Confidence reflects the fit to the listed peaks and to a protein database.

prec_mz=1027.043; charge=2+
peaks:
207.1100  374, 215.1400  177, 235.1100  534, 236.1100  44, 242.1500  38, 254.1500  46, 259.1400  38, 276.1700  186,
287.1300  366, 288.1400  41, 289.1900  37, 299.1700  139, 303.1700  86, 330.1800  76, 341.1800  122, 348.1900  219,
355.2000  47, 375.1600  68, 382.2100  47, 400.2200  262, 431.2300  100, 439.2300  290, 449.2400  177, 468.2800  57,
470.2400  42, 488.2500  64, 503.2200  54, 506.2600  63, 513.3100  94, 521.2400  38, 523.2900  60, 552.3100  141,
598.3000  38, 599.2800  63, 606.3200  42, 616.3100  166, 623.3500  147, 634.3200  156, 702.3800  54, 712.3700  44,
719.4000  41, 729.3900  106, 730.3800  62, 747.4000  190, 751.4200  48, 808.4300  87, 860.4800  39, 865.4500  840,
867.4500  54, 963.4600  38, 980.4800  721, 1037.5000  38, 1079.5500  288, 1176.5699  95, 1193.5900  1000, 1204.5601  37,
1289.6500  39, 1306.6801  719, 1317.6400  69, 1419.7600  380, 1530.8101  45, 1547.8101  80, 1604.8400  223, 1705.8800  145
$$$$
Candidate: SFITGQLINVDGGQALYTR
Certainty: secure
Modified residues: none
Calculated mass: 2052.0640 Da
Share of listed intensity explained: 84%
Order not shown by the fragments: S1-F2, T18-R19
Interpreted peaks: 276.1700: y2 +TR | 439.2300: y3 +Y | 552.3100: y4 +L | 623.3500: y5 +A | 751.4200: y6 +Q | 808.4300: y7 +G | 865.4500: y8 +G | 980.4800: y9 +D | 1079.5500: y10 +V | 1193.5900: y11 +N | 1306.6801: y12 +I | 1419.7600: y13 +L | 1547.8101: y14 +Q | 1604.8400: y15 +G | 1705.8800: y16 +T | 235.1100: b2 +SF | 348.1900: b3 +I | 449.2400: b4 +T | 506.2600: b5 +G | 634.3200: b6 +Q | 747.4000: b7 +L | 860.4800: b8 +I | 259.1400: y2-NH3 | 606.3200: y5-NH3 | 963.4600: y9-NH3 | 1176.5699: y11-NH3 | 1289.6500: y12-NH3 | 1530.8101: y14-NH3 | 330.1800: b3-H2O | 431.2300: b4-H2O | 488.2500: b5-H2O | 616.3100: b6-H2O | 729.3900: b7-H2O | 730.3800: b7-NH3 | 207.1100: a2 | 215.1400: internal IT | 242.1500: internal QL | 299.1700: internal GQL | 400.2200: internal ITGQ

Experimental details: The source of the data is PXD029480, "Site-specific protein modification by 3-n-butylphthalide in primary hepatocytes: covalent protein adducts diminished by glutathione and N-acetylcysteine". Sample source (organism): Rattus norvegicus. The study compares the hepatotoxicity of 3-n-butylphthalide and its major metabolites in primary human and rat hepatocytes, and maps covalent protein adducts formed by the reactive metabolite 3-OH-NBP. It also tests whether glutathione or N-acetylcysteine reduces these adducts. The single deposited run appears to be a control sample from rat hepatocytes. Protein digestion was performed with trypsin. Mass spectrometer used: Q Exactive HF-X.